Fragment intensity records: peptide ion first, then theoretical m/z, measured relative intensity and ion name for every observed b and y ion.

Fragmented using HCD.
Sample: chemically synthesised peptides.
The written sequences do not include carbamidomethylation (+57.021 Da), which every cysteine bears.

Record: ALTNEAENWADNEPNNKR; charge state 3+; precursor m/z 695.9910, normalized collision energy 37
175.119 28 y(1)
185.128 41 b(2)
286.176 8 b(3)
303.214 8 y(2)
314.680 12 y(5)++
417.257 6 y(3)
436.223 4 y(7)++
493.736 6 y(8)++
529.262 10 b(5)
531.300 6 y(4)
622.294 8 y(10)++
628.353 100 y(5)
679.316 9 y(11)++
743.837 5 y(12)++
757.395 17 y(6)
779.356 9 y(13)++
843.877 4 y(14)++
871.438 39 y(7)
900.898 3 y(15)++
951.422 4 y(16)++
986.465 46 y(8)
1057.502 51 y(9)
1243.581 15 y(10)
1357.624 12 y(11)
1486.667 5 y(12)
1557.704 2 y(13)

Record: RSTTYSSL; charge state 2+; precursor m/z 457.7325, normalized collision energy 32
132.102 100 y(1)
219.134 90 y(2)
306.166 5 y(3)
345.188 7 b(3)
446.236 98 b(4)
609.299 88 b(5)
671.325 3 y(6)
696.331 79 b(6)
783.363 69 b(7)

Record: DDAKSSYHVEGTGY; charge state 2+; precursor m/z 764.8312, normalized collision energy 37
182.081 70 y(1)
231.061 100 b(2)
239.103 88 y(2)
302.098 12 b(3)
340.150 15 y(3)
397.172 6 y(4)
430.193 15 b(4)
452.693 87 b(8)++
502.228 15 b(9)++
517.225 16 b(5)
526.214 7 y(5)
566.749 15 b(10)++
595.260 7 b(11)++
604.257 11 b(6)
625.283 3 y(6)
762.342 22 y(7)
767.321 56 b(7)
904.380 45 b(8)
1003.448 10 b(9)
1099.469 14 y(10)
1132.491 4 b(10)

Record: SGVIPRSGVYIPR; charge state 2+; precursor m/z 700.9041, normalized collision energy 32
175.119 36 y(1)
244.129 100 b(3)
272.172 44 y(2)
357.213 12 b(4)
385.256 6 y(3)
427.248 2 b(9)++
508.780 6 b(10)++
522.801 41 y(9)++
548.319 6 y(4)
579.343 8 y(10)++
610.367 11 b(6)
657.388 4 y(12)++
704.409 14 y(6)
791.441 30 y(7)
853.489 19 b(9)
1016.552 54 b(10)
1044.595 10 y(9)
1129.636 73 b(11)
1226.689 11 b(12)

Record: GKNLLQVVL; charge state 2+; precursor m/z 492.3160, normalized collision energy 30
132.102 41 y(1)
186.124 11 b(2)
231.170 40 y(2)
327.700 19 b(6)++
377.235 15 b(7)++
413.251 12 b(4)
526.335 20 b(5)
654.393 42 b(6)
753.462 100 b(7)
852.530 17 b(8)

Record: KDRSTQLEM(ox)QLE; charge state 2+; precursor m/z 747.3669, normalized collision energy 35
148.060 39 y(1)
244.129 7 b(2)
261.145 36 y(2)
358.688 8 b(6)++
400.230 9 b(3)
415.230 19 b(7)++
479.751 48 b(8)++
487.262 3 b(4)
536.238 9 y(4)
553.269 57 b(9)++
588.310 11 b(5)
617.298 53 b(10)++
673.840 12 b(11)++
716.369 46 b(6)
829.453 52 b(7)
958.495 100 b(8)
1105.531 25 b(9)
1233.589 10 b(10)

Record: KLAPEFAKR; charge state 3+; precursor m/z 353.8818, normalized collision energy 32
175.119 63 y(1)
187.629 4 y(3)++
242.186 2 b(2)
261.163 10 y(4)++
303.214 24 y(2)
313.223 15 b(3)
325.685 4 y(5)++
374.211 80 y(6)++
374.251 56 y(3)
409.730 12 y(7)++
410.276 5 b(4)
521.319 100 y(4)
539.319 8 b(5)
650.362 72 y(5)
747.415 51 y(6)
818.452 6 y(7)

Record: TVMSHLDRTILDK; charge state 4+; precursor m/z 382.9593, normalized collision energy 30
147.113 43 y(1)
201.123 17 b(2)
262.140 43 y(2)
370.880 38 y(9)+++
373.232 8 y(6)++
375.224 20 y(3)
399.891 22 y(10)+++
430.745 14 y(7)++
443.571 33 y(11)+++
476.594 2 y(12)+++
487.287 37 y(8)++
555.817 49 y(9)++
589.356 3 y(5)
599.333 100 y(10)++
664.853 26 y(11)++
714.387 20 y(12)++
745.457 6 y(6)
860.484 13 y(7)
973.568 26 y(8)